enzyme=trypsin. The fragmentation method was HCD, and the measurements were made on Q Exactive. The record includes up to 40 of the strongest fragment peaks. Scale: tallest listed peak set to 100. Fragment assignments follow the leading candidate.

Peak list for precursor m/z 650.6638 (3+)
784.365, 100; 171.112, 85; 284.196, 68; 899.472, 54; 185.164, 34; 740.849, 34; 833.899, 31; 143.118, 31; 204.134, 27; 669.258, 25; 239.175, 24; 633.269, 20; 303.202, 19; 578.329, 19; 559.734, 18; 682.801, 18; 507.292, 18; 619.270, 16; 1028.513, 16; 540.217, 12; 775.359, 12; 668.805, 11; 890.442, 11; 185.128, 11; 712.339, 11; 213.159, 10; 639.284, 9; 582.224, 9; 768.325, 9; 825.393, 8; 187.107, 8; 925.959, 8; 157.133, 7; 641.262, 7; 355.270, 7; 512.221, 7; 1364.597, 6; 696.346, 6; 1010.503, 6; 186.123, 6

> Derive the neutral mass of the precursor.
1948.970 Da, which is the difference m/z − 1.00728 multiplied by 3.

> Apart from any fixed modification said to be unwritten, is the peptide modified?
Modifications to report: none.

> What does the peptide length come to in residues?
It has 21 residues.

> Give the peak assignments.
y2 +GK 204.134, y3 +V 303.202, y5 +GF 507.292, y6 +A 578.329, y9 +PSH 899.472, y10 +E 1028.513, y15²⁺ 712.339, y16²⁺ +G 740.849, y17²⁺ +S 784.365, y18²⁺ +V 833.899, y19²⁺ +L 890.442, y20²⁺ +A 925.959, b2 +VA 171.112, b3 +L 284.196, y2-H2O 186.123, y2-NH3 187.107, y10-H2O 1010.503, y17-H2O²⁺ 775.359, y18-NH3²⁺ 825.393, a2 143.118, internal AL-CO 157.133, internal AL 185.128, internal LV-CO 185.164, internal LV 213.159

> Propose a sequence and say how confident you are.
1) VALVSGGGSGHEPSHAGFVGK | secure, 99%

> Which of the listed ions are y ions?
y2, y3, y5, y6, y9, y10, y15, y16, y17, y18, y19 and y20.

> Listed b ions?
b2 and b3.